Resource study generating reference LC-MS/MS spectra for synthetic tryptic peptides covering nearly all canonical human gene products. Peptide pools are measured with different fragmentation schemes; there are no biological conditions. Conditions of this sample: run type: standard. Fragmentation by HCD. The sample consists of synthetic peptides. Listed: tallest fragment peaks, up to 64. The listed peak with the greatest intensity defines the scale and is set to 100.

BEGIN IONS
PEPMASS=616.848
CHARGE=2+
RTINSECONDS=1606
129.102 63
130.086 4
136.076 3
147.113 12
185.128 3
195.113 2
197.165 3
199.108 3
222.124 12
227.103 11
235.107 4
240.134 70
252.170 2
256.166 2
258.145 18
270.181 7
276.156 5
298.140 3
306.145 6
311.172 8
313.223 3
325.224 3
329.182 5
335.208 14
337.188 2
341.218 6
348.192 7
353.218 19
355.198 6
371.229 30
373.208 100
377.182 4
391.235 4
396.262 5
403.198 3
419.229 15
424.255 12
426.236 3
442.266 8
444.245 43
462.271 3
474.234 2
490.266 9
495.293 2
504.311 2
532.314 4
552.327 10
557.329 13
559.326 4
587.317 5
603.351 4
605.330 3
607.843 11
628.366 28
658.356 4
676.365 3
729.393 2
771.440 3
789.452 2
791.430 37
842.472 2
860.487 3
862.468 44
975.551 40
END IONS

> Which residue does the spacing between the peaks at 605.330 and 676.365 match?
For a gap of 71.035, the match is alanine (A), with residue mass 71.037.

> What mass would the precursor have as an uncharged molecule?
By the relation M = (m/z − 1.00728) × 2, M is 1231.681 Da.

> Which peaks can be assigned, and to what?
y1 147.11, y2 276.16, y3 373.21, y4 444.25, y5 557.33, y6 628.37, y7 791.43, y8 862.47, y9 975.55, y10^2 552.33, b2 258.15, b3 371.23, b4 442.27, b5 605.33, b6 676.37, b7 789.45, b8 860.49, y1-H2O 129.10, y1-NH3 130.09, y3-H2O 355.20, y4-H2O 426.24, b2-H2O 240.13, b3-H2O 353.22, b4-H2O 424.26, b5-H2O 587.32, b6-H2O 658.36, b7-H2O 771.44, b8-H2O 842.47, p-H2O^2 607.84, int. LA 185.13, int. PE-CO 199.11, int. PE 227.10, int. AY 235.11, int. AIA 256.17, int. APE 298.14, int. AYA 306.15, int. KLA 313.22, int. LAY 348.19, int. LAYA 419.23, imm Y 136.08

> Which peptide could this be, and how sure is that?
EKLAYAIAPEK
Probability: 0.99
Lower-ranked matches: n/a

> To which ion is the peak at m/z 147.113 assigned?
mz=147.113; ion=y1; description=the last residue (K), charge 1+

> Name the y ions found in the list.
y1, y2, y3, y4, y5, y6, y7, y8, y9 and y10.